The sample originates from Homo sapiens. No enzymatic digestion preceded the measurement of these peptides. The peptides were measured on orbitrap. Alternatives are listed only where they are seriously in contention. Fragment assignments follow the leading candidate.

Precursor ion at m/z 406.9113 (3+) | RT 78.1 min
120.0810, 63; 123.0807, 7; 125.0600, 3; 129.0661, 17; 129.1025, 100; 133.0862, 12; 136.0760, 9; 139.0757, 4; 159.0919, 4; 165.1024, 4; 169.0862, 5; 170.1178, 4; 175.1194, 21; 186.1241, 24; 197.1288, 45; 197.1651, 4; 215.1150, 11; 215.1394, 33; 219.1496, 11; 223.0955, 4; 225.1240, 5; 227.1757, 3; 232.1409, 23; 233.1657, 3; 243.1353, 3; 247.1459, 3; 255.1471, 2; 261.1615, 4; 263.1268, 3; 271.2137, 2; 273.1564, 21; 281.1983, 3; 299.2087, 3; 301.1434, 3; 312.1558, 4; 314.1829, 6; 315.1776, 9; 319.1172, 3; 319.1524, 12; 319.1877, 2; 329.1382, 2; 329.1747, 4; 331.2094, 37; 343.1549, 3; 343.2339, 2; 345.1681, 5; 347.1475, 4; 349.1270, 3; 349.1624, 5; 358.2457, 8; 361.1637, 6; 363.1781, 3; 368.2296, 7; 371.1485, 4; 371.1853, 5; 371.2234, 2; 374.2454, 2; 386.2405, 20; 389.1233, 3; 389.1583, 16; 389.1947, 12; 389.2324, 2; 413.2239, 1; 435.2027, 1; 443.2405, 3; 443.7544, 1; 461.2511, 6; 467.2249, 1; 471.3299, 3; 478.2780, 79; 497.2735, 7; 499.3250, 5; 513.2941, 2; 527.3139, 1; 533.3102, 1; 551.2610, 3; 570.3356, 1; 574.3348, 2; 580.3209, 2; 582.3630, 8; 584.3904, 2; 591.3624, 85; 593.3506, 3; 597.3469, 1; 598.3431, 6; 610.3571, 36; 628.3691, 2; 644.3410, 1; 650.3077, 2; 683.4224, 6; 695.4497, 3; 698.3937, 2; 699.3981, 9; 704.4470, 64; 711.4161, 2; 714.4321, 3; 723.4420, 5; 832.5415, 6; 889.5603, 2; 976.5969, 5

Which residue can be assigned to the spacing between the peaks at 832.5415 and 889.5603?
Difference 57.0188, in line with glycine (G) (residue mass 57.0215).

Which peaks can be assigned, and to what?
- 175.1194: y1
- 232.1409: y2
- 331.2094: y3
- 478.2780: y4
- 591.3624: y5
- 704.4470: y6
- 832.5415: y7
- 889.5603: y8
- 976.5969: y9
- 243.1353: b2
- 628.3691: b6
- 215.1150: y2-NH3
- 314.1829: y3-NH3
- 461.2511: y4-NH3
- 574.3348: y5-NH3
- 225.1240: b2-H2O
- 312.1558: b3-H2O
- 497.2735: b5-H2O
- 610.3571: b6-H2O
- 723.4420: b7-H2O
- 215.1394: a2
- 186.1241: int. GK
- 219.1496: int. FV-CO
- 227.1757: int. II
- 233.1657: int. IF-CO
- 247.1459: int. FV
- 255.1471: int. SGK-H2O
- 261.1615: int. IF
- 273.1564: int. SGK
- 299.2087: int. GKI
- 374.2454: int. IIF
- 386.2405: int. ISGK
- 120.0810: imm. F

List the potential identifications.
EISGKIIFVGR
Assignment confidence: 99%
Alternatives: none close

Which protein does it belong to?
Polyadenylate-binding protein 4 (PABPC4, Q13310), residues 255 to 265.

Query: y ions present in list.
y1, y2, y3, y4, y5, y6, y7, y8 and y9.

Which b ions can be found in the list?
b2 and b6.